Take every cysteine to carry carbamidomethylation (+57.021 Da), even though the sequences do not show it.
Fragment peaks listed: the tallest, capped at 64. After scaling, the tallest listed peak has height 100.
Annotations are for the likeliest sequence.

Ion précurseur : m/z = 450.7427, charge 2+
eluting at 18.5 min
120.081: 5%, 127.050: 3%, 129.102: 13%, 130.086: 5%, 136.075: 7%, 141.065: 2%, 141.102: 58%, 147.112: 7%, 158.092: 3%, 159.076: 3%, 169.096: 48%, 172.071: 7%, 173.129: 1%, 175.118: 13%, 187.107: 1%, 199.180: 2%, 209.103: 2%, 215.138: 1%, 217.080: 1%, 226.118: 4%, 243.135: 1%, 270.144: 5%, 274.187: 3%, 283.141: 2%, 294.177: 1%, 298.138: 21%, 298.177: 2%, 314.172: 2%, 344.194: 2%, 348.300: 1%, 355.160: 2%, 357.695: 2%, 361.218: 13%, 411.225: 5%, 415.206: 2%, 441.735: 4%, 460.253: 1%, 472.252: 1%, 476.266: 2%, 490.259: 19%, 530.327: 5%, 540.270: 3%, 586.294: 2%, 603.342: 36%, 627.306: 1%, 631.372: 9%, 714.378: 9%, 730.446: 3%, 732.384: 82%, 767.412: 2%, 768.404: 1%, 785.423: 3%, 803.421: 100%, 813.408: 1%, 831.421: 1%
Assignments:
175.12 → y1
274.19 → y2
361.22 → y3
490.26 → y4
603.34 → y5
732.38 → y6
803.42 → y7
169.10 → b2
298.14 → b3
411.23 → b4
540.27 → b5
158.09 → y1-NH3
344.19 → y3-NH3
472.25 → y4-H2O
714.38 → y6-H2O
357.70 → y6-H2O++
141.10 → a2
270.14 → a3
441.74 → precursor-H2O++
187.11 → internal SV
215.14 → internal EL-CO
217.08 → internal ES
243.14 → internal EL
ID: PAELESVR
Estimated confidence: 99%
Mods: none
Molecular formula: C38H65N11O14
Error: -0.4 ppm
Measured neutral mass: 899.471 Da
Residues whose order the peaks leave open: none

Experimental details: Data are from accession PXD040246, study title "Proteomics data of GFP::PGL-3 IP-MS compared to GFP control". This one is from Caenorhabditis elegans. Sample details: material: embryos; treatment: heat stress (26 °C); extract: GFP-Trap immunoprecipitation. The digesting enzyme was trypsin. The peptide ions were fragmented by HCD; the mass spectrometer was Orbitrap Exploris 480.